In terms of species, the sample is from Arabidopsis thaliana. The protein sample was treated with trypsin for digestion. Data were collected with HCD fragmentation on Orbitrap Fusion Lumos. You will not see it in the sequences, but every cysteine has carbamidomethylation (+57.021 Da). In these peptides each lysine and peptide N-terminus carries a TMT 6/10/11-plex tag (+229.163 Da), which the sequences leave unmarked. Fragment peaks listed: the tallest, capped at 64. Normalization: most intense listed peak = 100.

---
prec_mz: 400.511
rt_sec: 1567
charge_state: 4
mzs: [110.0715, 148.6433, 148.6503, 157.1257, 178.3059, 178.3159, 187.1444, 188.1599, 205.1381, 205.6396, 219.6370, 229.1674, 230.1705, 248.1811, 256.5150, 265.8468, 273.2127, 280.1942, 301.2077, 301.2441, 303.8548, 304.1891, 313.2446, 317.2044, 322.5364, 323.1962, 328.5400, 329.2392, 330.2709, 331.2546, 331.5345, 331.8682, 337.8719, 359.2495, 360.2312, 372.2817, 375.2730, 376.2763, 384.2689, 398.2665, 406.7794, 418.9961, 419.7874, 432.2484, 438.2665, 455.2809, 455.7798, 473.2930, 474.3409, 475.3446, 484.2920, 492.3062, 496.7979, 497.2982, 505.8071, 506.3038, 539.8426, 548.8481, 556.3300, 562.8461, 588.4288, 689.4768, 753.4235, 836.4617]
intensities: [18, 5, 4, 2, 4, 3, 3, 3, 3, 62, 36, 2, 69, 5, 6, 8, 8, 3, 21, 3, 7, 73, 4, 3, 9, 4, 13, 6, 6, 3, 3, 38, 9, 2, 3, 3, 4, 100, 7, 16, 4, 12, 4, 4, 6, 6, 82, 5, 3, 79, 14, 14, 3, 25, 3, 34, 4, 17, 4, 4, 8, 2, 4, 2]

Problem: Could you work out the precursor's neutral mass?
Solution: 1598.015 Da, which is the difference m/z − 1.00728 multiplied by 4.

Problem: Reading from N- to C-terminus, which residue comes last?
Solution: K = lysine.

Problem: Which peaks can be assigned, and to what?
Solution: 376.2763 y1; 475.3446 y2; 588.4288 y3; 689.4768 y4; 301.2077 b1; 438.2665 b2; 219.6370 b2^2; 398.2665 b3^2; 265.8468 b3^3; 455.7798 b4^2; 304.1891 b4^3; 506.3038 b5^2; 337.8719 b5^3; 562.8461 b6^2; 359.2495 y1-17; 497.2982 b5-18^2; 273.2127 a1; 473.2930 int(KD); 110.0715 imm H; 230.1705 intact tag

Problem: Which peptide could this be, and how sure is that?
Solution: AHKDTLVK
Confidence in the match: almost certain, 99%
Lower-ranked matches: none

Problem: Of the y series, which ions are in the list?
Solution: y1, y2, y3 and y4.

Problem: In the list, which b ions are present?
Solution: b1, b2, b3, b4, b5 and b6.

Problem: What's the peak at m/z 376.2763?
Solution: Peak m/z 376.2763 -> y1: the last residue (K), charge 1+.